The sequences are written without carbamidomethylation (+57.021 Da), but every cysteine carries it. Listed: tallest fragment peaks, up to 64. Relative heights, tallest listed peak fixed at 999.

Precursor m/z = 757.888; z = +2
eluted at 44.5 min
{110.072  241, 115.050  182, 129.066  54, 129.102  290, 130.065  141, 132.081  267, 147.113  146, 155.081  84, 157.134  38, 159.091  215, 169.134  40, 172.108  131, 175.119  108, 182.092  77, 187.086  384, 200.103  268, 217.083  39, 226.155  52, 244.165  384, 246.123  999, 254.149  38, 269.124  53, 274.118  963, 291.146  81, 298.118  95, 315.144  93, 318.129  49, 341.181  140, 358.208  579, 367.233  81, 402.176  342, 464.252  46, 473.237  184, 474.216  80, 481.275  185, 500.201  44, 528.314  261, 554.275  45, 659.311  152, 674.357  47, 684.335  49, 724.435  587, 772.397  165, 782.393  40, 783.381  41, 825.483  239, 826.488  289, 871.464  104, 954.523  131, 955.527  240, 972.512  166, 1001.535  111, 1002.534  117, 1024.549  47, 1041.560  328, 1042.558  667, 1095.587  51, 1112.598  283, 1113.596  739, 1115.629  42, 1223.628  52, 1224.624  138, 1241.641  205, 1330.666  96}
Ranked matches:
1. SWQASETPVGINPK isolated at M+1, fairly high, 90%
PTMs: none
Elemental formula: C67H104N18O22
Cleavages seen: 10 of 13
Residues whose order the peaks leave open: S1-W2, P8-V9, G10-I11
Peak identities:
- a2, 246.12
- b2, 274.12
- y11 iso1, 1113.60
- y10 iso1, 1042.56
- y7, 724.44
- y3, 358.21
- y2, 244.17
- b3, 402.18
- y10, 1041.56
- y1-H2O, 129.10
- y8 iso1, 826.49
- y11, 1112.60
- internal QA, 200.10
- y5, 528.31
- y9 iso1, 955.53
- y8, 825.48
- imm W, 159.09
- internal PVGIN, 481.28
- y1, 147.11
- y3-NH3, 341.18
- y12-NH3 iso1, 1224.62
- internal QA-CO, 172.11
- y9, 954.52
- internal WQ, 315.14
- internal PVGI, 367.23
- y12-NH3, 1223.63
- y2-H2O, 226.16
- internal SET, 318.13
- internal SE, 217.08
- internal PVG, 254.15

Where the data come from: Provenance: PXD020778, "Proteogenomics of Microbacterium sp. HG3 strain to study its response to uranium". Taxonomy: Microbacterium sp. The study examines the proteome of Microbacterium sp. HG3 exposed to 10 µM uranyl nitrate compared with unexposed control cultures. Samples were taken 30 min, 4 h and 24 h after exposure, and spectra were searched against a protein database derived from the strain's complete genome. The sample: strain: HG3. Proteins were cut into peptides with trypsin. Instrument | Q Exactive HF.